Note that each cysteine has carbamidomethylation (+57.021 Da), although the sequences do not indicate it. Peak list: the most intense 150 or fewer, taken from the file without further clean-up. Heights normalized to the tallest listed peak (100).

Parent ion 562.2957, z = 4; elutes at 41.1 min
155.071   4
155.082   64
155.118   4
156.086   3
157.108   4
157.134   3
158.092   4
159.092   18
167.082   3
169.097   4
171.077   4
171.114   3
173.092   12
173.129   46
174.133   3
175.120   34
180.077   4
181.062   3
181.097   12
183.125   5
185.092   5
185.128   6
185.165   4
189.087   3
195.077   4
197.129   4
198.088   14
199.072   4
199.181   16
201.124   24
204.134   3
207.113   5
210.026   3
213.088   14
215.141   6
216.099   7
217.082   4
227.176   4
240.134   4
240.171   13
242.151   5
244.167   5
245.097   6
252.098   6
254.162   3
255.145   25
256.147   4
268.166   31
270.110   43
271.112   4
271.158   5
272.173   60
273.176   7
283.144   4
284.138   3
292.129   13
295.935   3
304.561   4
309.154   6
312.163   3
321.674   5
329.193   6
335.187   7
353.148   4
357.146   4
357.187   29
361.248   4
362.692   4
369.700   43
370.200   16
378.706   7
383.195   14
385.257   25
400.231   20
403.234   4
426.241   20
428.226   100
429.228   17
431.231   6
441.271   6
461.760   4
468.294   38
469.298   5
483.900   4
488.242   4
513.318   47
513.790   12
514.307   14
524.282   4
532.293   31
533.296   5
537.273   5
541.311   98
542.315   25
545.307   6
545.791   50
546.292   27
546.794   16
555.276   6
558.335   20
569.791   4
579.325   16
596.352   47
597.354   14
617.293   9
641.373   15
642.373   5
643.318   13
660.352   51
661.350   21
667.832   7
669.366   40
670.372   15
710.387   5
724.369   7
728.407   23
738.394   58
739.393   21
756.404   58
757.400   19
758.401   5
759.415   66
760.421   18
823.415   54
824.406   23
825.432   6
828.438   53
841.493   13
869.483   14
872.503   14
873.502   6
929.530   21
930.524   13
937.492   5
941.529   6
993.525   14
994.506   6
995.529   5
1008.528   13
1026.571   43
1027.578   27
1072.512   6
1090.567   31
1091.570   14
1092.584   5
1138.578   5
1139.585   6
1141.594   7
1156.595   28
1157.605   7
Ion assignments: y1 = 175.12, y2 = 272.17, y3 = 385.26, y4 = 532.29, y5 = 660.35, y6 = 823.42, y8 = 993.53, y9 = 1090.57, y9^2 = 545.79, b3 = 357.19, b4 = 428.23, b5 = 541.31, b5^2 = 271.16, b6 = 669.37, b6^2 = 335.19, b7 = 756.40, b7^2 = 378.71, b8 = 869.48, b11 = 1156.60, y1-18 = 157.11, y1-17 = 158.09, y2-18 = 254.16, y2-17 = 255.15, y4-64 = 468.29, y5-64 = 596.35, y5-17 = 643.32, y6-64 = 759.42, y7-64 = 872.50, y9-64 = 1026.57, y9-64^2 = 513.79, y9-17^2 = 537.27, b5-17 = 524.28, b7-18 = 738.39, b7-18^2 = 369.70, b8-18^2 = 426.24, b9-18^2 = 461.76, b11-18 = 1138.58, b11-17 = 1139.59, b11-18^2 = 569.79, a3 = 329.19, a4 = 400.23, a5 = 513.32, a6 = 641.37, a7 = 728.41, a8 = 841.49, int(PG) = 155.08, int(AL-28) = 157.13, int(GL) = 171.11, int(AT) = 173.09, int(SI-28) = 173.13, int(DP-28) = 185.09, int(AL) = 185.13, int(TD-28) = 189.09, int(QS-18) = 198.09, int(TD-18) = 199.07, int(SI) = 201.12, int(DP) = 213.09, int(QS) = 216.10, int(TD) = 217.08, int(LQ) = 242.15, int(PGL) = 268.17, int(DPG) = 270.11, int(YQ) = 292.13, int(DPGL) = 383.20, int(PGLY) = 431.23, int(PG)+i = 156.09, int(SI-28)+i = 174.13, y2-17+i = 256.15, int(DPG)+i = 271.11, y2+i = 273.18, b7-18^2+i = 370.20, b4+i = 429.23, y4-64+i = 469.30, y4+i = 533.30, b5+i = 542.32, y9^2+i = 546.29, y9^2+2i = 546.79, y5-64+i = 597.35, a6+i = 642.37, y5+i = 661.35, b6+i = 670.37, b7-18+i = 739.39, y6-64+i = 760.42, y7-64+i = 873.50, y9-64+i = 1027.58, y9+i = 1091.57, b11+i = 1157.61
Best match: RAEALQSIATDPGLYQM[Oxidation]LPR
Probability: 0.99
PTMs: oxidation on M17
Chemical formula: C97H160N28O31S
Calculated mass: 2245.1525 Da
Explained intensity: 79%
Backbone bonds with an ion: 14 of 19
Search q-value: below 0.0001

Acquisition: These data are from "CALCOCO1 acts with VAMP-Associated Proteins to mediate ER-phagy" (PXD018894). Source organism: Homo sapiens. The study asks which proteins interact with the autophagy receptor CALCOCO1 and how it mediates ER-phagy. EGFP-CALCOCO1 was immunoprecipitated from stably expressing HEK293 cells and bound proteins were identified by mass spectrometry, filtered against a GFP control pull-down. Recorded for this sample: strain: Flp-In T-REx HEK293; material: cell lysate; genotype: stable expression of EGFP-CALCOCO1; treatment: bait: EGFP-CALCOCO1; extract: GFP immunoprecipitate. Digestion: trypsin. Acquisition details: instrument Q Exactive, fragmentation HCD.